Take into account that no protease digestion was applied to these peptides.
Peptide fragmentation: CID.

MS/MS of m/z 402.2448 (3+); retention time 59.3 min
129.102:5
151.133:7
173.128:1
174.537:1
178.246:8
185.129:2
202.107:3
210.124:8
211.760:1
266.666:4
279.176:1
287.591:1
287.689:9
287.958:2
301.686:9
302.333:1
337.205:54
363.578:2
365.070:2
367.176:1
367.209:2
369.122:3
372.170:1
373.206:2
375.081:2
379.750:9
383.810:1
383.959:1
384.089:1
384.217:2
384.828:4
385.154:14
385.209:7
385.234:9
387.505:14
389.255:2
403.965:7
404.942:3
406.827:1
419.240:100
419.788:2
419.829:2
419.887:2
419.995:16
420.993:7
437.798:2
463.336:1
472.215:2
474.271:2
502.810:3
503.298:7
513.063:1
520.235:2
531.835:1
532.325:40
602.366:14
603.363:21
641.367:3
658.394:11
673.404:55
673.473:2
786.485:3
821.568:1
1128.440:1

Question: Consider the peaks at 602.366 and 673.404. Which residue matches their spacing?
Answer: The gap amounts to 71.038; the matching residue is alanine (A) at residue mass 71.037.

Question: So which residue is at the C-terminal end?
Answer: F = phenylalanine.

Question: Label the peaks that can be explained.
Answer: 419.24 y3 +PRF; 210.12 y3(2+); 532.33 y4 +I; 266.67 y4(2+); 603.36 y5 +A; 389.26 b3 +KIF; 503.30 b4 +N; 602.37 b5 +V; 301.69 b5(2+); 673.40 b6 +A; 337.21 b6(2+); 786.49 b7 +I; 385.23 b7-17(2+); 185.13 int. AI; 474.27 int. IFNV

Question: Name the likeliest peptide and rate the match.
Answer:
1. KIFNVAIPRF 99%

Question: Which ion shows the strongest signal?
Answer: Identity of m/z 419.240: y3 - the last 3 residues (PRF), charge 1+.

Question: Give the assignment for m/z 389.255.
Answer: m/z: 389.255 | Ion: b3 | Description: the first 3 residues (KIF), charge 1+